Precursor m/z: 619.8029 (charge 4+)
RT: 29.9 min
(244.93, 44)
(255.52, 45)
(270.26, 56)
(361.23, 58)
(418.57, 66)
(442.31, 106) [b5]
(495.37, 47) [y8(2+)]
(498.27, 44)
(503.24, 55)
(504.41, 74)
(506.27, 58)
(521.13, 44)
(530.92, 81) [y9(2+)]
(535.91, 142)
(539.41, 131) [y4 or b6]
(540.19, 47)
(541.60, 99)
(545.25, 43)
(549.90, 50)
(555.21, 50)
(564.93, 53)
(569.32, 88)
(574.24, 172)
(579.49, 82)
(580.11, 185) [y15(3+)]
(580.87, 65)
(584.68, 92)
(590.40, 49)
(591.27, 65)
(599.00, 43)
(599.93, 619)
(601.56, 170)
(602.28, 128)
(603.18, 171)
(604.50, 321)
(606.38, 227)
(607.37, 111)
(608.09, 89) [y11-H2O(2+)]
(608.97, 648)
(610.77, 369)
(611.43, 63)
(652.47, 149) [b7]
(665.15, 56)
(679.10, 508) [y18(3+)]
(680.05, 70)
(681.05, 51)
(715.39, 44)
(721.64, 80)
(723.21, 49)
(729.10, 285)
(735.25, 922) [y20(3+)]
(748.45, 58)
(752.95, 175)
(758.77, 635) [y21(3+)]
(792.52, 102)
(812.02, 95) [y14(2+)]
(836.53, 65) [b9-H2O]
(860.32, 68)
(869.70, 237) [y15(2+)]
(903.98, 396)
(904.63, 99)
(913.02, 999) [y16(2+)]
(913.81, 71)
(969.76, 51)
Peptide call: TTAPAPISDDM[Oxidation]QTAALEAHNIHR (good, 95%)
Modifications: oxidation on M11
Monoisotopic mass: 2475.1812 Da
Mass error: +0.5 ppm
Explained intensity: 41%
Precursor neutral mass: 2475.182 Da
Residues the ladder does not order: P4-A5, P6-I7, D10-A14, L16-R23

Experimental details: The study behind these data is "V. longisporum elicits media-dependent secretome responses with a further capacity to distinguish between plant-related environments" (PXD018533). The origin of the sample is Verticillium longisporum. Experimental condition: strain: Vl43; material: culture supernatant (exoproteome); medium: simulated xylem medium; time: 4 days in test medium after 4 days pre-culture. Proteins were subjected to digestion with trypsin. Instrument = LTQ Orbitrap Velos; fragmentation = CID. Low-resolution MS/MS; allow 0.5 m/z on fragment masses.